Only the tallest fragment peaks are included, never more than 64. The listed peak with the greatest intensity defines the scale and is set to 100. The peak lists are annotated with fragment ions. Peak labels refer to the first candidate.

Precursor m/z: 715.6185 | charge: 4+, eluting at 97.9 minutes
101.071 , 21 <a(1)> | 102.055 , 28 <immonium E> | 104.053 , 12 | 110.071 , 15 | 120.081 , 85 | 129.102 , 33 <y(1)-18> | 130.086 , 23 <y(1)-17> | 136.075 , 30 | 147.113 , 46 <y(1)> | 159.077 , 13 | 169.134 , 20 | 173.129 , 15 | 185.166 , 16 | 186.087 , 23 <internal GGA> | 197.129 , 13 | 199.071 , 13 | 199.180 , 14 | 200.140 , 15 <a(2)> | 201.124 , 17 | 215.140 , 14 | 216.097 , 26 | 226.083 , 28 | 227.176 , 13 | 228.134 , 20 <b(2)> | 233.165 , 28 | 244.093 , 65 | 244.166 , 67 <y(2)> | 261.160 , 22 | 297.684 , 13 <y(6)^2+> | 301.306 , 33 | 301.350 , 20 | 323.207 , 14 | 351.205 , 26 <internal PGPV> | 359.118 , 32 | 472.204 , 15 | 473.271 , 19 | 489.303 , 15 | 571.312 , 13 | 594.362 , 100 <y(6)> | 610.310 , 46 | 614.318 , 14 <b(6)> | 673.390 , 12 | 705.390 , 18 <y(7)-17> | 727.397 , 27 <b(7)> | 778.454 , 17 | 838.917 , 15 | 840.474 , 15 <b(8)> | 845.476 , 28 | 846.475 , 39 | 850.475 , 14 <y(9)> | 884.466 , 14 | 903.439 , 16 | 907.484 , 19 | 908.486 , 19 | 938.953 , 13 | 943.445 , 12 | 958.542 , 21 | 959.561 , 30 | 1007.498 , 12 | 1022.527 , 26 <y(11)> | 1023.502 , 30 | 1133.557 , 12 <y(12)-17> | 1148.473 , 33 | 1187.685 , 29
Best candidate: QVAVSELLENVGQVNEQDGGAQPGPVPK (high)
Elemental formula: C122H199N35O44 | Calculated monoisotopic mass: 2858.4410 Da | Error: +1.4 ppm | Explained intensity: 35% | Cleavages seen: 9 of 27 | Taxon: Mus musculus | Order not shown by the fragments: Q1-V2, A3-E6, E9-Q17, D18-G19, G20-Q22, P23-V26

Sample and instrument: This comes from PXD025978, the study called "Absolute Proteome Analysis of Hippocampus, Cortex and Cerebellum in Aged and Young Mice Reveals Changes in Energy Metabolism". In terms of species, the sample is from Mus musculus. Sample details: strain: C57BL/10J; extract: SDS lysate, MED FASP LysC and trypsin digest. Cleaved with trypsin. MS instrument: Q Exactive HF | fragmentation: HCD.